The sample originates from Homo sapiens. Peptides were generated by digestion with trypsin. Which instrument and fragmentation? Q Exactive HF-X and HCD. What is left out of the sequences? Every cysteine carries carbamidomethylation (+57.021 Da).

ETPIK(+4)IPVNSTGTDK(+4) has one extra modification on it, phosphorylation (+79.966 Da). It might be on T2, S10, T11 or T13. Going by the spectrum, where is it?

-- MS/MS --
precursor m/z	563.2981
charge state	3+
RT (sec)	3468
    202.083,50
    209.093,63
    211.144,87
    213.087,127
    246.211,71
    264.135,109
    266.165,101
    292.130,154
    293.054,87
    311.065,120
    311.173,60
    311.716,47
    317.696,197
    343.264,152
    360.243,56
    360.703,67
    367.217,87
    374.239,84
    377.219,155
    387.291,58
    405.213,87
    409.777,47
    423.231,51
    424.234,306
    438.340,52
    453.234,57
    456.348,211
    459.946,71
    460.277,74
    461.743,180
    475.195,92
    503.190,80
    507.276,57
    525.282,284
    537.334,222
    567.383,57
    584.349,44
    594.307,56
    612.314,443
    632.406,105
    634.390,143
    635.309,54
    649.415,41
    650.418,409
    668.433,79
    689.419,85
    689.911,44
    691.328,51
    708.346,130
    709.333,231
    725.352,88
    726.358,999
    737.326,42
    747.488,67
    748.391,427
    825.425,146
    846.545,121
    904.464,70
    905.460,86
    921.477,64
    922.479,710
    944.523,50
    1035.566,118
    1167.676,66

So it is T2: ET(ph)PIK(+4)IPVNSTGTDK(+4). y6 at 612.314, y7 at 726.358 and y9 at 922.479 will fit T2 but will not fit S10. Ion(s) y6 at 612.314, y7 at 726.358 and y9 at 922.479: match for T2, no match for T11. ion(s): y6 at 612.314, y7 at 726.358 and y9 at 922.479 | fits: T2 | does not fit: T13.

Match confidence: 99%
What each peak is: 202.083 is int NS, 211.144 is int PI, 213.087 is b2-H3PO4, 246.211 is int IK(+4), 266.165 is y2, 293.054 is b2-H2O, 311.065 is b2, 311.173 is int PVN, 343.264 is int PIK(+4), 367.217 is y3, 424.234 is y4, 453.234 is y9-NH3^2, 456.348 is int PIK(+4)I, 459.946 is y13^3, 460.277 is y13^3 isotope, 461.743 is y9^2, 503.190 is b4-H2O, 507.276 is y5-H2O, 525.282 is y5, 584.349 is y11^2, 594.307 is y6-H2O, 612.314 is y6, 635.309 is b5-H2O, 668.433 is b6-H3PO4, 689.419 is y13^2, 708.346 is y7-H2O, 709.333 is y7-NH3, 726.358 is y7, 748.391 is b6-H2O, 825.425 is y8, 904.464 is y9-H2O, 905.460 is y9-NH3, 922.479 is y9, 944.523 is b8-H2O, 1035.566 is y10, 1167.676 is y11